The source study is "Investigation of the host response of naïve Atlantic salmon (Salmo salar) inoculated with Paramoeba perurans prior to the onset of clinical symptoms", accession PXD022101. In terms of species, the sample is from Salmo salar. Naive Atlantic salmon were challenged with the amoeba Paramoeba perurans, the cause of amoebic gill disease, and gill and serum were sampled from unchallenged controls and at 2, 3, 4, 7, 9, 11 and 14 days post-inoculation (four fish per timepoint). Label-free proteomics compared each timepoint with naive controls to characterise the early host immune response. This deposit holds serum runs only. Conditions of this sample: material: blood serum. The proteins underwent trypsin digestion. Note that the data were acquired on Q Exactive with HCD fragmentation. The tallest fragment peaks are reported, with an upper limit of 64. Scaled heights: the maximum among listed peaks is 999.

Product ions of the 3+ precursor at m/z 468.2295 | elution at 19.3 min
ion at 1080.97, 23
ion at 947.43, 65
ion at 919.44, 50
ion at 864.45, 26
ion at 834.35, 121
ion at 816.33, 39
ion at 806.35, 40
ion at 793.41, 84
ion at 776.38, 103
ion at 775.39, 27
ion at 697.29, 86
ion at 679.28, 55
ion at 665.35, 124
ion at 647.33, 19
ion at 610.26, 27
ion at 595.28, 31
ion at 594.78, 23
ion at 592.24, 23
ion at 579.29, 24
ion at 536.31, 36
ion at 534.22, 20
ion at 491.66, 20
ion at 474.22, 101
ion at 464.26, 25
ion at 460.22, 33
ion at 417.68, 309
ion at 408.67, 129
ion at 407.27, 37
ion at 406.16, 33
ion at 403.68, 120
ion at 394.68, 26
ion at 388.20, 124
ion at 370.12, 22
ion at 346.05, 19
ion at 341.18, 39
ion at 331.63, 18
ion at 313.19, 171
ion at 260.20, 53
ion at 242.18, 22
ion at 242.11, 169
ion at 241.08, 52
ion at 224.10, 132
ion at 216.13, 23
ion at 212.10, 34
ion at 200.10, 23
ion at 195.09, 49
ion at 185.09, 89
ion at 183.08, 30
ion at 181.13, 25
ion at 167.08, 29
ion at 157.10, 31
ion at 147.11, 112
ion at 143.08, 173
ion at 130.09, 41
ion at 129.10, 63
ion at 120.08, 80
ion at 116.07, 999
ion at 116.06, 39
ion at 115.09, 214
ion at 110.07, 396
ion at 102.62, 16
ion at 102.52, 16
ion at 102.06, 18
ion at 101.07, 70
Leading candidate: HGGEQTSHIPSGVP [99%]
PTMs: none
Molecular formula: C59H91N19O21
Precursor error: +2.1 ppm
Observed mass: 1401.667 Da
Peptide ends: one end was not made by the enzyme
Explained peaks:
| m/z | ion |
|---|---|
| 116.07 | y1 |
| 793.41 | y8 |
| 195.09 | b2 |
| 610.26 | b6 |
| 697.29 | b7 |
| 834.35 | b8 |
| 417.68 | b8^2 |
| 947.43 | b9 |
| 474.22 | b9^2 |
| 594.78 | b12^2 |
| 341.18 | y4-H2O |
| 388.20 | y8-H2O^2 |
| 592.24 | b6-H2O |
| 679.28 | b7-H2O |
| 816.33 | b8-H2O |
| 408.67 | b8-H2O^2 |
| 806.35 | a8 |
| 919.44 | a9 |
| 129.10 | internal GV-CO |
| 157.10 | internal GV |
| 167.08 | internal PS-H2O |
| 185.09 | internal PS |
| 224.10 | internal PSG-H2O |
| 242.11 | internal PSG |
| 101.07 | imm(Q) |
| 102.06 | imm(E) |
| 110.07 | imm(H) |